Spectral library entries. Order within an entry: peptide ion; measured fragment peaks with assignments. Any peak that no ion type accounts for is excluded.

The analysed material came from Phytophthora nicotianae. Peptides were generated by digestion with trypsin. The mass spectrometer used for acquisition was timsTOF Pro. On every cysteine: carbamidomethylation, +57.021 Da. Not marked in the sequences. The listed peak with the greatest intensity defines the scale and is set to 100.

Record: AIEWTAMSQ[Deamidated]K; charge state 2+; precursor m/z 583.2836
981.440;100 [y8]
852.396;70 [y7]
666.316;54 [y6]
565.267;20 [y5]
963.436;18 [y8-H2O]
494.232;9 [y4]
363.189;8 [y3]
648.306;3 [y6-H2O]
834.381;3 [y7-H2O]
314.172;2 [b3]
1094.519;2 [y9]
482.218;2 [y8-H2O^2]
547.761;2 [y9^2]
288.136;2 [int WT]
672.335;2 [b6]
Probability correct: 0.98